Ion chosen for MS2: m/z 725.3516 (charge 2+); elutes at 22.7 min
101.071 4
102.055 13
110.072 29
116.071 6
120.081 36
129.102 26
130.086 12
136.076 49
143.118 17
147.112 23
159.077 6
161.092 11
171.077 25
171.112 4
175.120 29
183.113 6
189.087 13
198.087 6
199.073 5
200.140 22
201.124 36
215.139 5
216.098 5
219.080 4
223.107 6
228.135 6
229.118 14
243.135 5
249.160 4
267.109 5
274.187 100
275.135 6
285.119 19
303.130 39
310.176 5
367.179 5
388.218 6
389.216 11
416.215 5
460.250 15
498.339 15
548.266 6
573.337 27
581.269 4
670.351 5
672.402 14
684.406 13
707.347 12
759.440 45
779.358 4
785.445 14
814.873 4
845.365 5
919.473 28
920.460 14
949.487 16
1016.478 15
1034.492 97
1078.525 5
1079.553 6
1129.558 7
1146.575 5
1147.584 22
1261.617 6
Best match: STNLN[+0.9840]C[+57.0215]SVIADVR
ID confidence: very high
Competing matches: none found
Mods: deamidation on N5 and carbamidomethylation on C6
Chemical formula: C58H100N18O23S
Calculated mass: 1448.6929 Da
Error: -3.0 ppm
Explained intensity: 61%
Cleavages seen: 11 of 12
Neutral mass: 1448.689 Da
Residues whose order the peaks leave open: S1-T2
Peak annotations: 274.19 [y2] | 1034.49 [y9] | 759.44 [y7] | 303.13 [b3] | 201.12 [int. LN[+0.9840]-CO] | 175.12 [y1] | 919.47 [y8] | 573.34 [y5] | 171.08 [b2-H2O] | 200.14 [int. NL-CO] | 1147.58 [y10] | 285.12 [b3-H2O] | 460.25 [y4] | 1016.48 [y9-H2O] | 672.40 [y6] | 229.12 [int. LN[+0.9840]] | 189.09 [b2] | 161.09 [a2] | 389.22 [y3] | 1129.56 [y10-H2O] | 228.14 [int. NL] | 198.09 [int. TN-H2O] | 388.22 [a4] | 1261.62 [y11] | 275.14 [a3] | 416.22 [b4] | 216.10 [int. TN]

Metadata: Taxon: Homo sapiens. Sample details: run type: fraction series; strain: Hep3B; material: cells; health: hepatocellular carcinoma; method: Q Exactive, data-dependent LC-MS/MS; fraction: fraction 23. Fragment ions were generated by HCD.